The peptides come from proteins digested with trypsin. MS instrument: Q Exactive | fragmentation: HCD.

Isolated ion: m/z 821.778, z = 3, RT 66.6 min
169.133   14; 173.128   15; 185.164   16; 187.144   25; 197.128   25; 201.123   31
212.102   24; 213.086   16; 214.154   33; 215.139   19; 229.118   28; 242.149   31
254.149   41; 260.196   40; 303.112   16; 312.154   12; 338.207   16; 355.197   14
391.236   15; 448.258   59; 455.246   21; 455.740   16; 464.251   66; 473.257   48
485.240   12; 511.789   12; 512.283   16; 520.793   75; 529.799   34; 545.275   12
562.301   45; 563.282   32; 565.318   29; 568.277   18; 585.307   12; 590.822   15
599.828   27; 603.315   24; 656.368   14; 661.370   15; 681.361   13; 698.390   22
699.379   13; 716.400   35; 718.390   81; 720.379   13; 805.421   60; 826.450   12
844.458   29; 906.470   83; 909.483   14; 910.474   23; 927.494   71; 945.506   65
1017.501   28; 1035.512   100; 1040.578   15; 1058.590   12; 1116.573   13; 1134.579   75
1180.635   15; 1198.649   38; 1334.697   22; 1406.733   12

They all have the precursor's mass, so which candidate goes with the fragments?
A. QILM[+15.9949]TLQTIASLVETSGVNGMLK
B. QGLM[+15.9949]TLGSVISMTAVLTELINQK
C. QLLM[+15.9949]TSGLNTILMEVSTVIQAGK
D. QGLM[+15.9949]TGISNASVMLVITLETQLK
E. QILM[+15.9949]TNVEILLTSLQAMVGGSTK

The peptide is QILM[+15.9949]TLQTIASLVETSGVNGMLK (A). The counts of b and y ions that match are 17 for A, 0 for B, 2 for C, 1 for D and 2 for E.

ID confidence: 0.99
Peak annotations:
1035.512,y(10)
906.470,y(9)
718.390,y(7)
1134.579,y(11)
927.494,b(8)-18
945.506,b(8)
805.421,y(8)
448.258,y(4)
562.301,y(5)
260.196,y(2)
1198.649,b(11)-18
716.400,b(6)
214.154,a(2)
201.123,internal-SL
242.149,b(2)
844.458,b(7)
1017.501,y(10)-18
229.118,internal-VE
187.144,internal-TL-28
197.128,internal-TL-18
603.315,b(5)
1334.697,y(13)
698.390,b(6)-18
215.139,internal-TL
303.112,internal-NGM
338.207,b(3)-17
391.236,y(3)
173.128,internal-SL-28
661.370,y(6)
1040.578,b(9)-18
1116.573,y(11)-18
699.379,b(6)-17
826.450,b(7)-18
585.307,b(5)-18
1058.590,b(9)
485.240,b(4)-17
545.275,y(5)-17